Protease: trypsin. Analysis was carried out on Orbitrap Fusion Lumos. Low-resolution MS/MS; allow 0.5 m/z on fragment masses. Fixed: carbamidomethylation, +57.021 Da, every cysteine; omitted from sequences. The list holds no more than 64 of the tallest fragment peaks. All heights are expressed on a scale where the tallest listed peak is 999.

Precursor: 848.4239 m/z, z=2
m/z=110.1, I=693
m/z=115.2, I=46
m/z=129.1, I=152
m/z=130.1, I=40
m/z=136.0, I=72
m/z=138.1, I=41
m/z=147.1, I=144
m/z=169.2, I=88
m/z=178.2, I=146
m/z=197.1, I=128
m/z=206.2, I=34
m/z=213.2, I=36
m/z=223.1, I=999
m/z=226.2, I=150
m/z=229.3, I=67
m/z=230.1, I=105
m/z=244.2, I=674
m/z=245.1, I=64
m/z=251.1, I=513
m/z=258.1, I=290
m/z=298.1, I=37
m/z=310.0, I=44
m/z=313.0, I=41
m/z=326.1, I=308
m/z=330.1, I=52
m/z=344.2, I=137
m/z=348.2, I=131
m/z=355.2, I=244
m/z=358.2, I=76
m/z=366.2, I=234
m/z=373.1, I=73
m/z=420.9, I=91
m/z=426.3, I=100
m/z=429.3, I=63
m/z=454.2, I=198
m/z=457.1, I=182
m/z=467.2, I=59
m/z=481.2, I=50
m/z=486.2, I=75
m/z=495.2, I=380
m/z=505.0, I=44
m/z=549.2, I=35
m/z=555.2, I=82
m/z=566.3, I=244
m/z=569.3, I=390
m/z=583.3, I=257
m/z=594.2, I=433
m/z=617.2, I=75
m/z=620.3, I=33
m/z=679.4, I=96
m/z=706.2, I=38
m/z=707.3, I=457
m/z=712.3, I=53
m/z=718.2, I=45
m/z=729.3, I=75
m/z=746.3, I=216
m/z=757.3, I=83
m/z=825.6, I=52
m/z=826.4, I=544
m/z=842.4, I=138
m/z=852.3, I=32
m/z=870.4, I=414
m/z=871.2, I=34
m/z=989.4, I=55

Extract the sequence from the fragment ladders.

The precursor ion (m/z 848.4239, charge 2+) has a neutral mass of 1694.833 Da.

y fragments, read from the C-terminus, starting with one water and one proton (19.018):
y1 147.1: +128.1 = K/Q
y2 244.2: +97.1 = P
y3 373.1: +128.9 = E
y5 569.3: +196.2 = a gap (could be P + V, in either order)
y6 729.3: +160.0 = C(+57.02)
y7 826.4: +97.1 = P
y8 989.4: +163.0 = Y
Last y ion to MH+: 706.4 = an unassigned stretch

The b series is read from the N-terminus and starts from a proton (1.007):
b2 251.1: +250.1 = a gap (could be H + L/I, or S + Y, in either order)
b3 366.2: +115.1 = D
b4 495.2: +129.0 = E
b5 594.2: +99.0 = V
b6 707.3: +113.1 = L/I
b7 870.4: +163.1 = Y

From these steps alone: (250.1 Da)DEVLYPC(196.2 Da)EP(K/Q). Each L may be isoleucine.

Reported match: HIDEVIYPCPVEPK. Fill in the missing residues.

250.1 Da is HI, whose residues add up to 250.143.
196.2 Da is PV, whose residues add up to 196.121.
Whole peptide: calculated 1694.834 Da, measured 1694.833.

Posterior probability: 0.99
Identified fragments: y1-H2O (129.1) | imm. Y (136.0) | y1 (147.1) | a2 (223.1) | y2 (244.2) | b2 (251.1) | b3-H2O (348.2) | y3-H2O (355.2) | b3 (366.2) | y3 (373.1) | y4-H2O (454.2) | a4 (467.2) | b4 (495.2) | a5 (566.3) | y5 (569.3) | b5 (594.2) | a6 (679.4) | b6 (707.3) | y6-NH3 (712.3) | y6 (729.3) | y7 (826.4) | a7 (842.4) | b7-H2O (852.3) | b7 (870.4) | b7 13C (871.2) | y8 (989.4)